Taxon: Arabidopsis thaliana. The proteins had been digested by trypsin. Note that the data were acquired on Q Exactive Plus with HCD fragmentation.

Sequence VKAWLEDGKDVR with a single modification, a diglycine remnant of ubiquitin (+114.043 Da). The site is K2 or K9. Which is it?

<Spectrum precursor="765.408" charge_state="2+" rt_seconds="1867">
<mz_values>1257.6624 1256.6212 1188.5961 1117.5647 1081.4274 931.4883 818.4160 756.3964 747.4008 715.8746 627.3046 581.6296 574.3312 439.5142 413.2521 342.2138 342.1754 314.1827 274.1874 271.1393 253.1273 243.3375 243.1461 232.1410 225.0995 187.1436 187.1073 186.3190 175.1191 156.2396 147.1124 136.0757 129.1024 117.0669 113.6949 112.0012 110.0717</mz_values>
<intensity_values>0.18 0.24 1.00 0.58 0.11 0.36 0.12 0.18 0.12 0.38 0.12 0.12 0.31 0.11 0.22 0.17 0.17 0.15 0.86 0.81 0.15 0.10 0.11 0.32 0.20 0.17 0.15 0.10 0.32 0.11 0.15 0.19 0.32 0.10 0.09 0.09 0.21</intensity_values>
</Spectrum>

Supporting ion data: y8 at 931.4883, y9 at 1117.5647 and y10 at 1188.5961. Fit: K2, not K9. The position is K2, as in VK[GG]AWLEDGKDVR.

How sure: confident
Fragment assignments:
1188.5961  y10
274.1874  y2
1117.5647  y9
715.8746  y11^2
931.4883  y8
175.1191  y1
574.3312  y5
1256.6212  b10
413.2521  b3
756.3964  p-H2O^2
342.2138  b2
314.1827  internal K[GG]A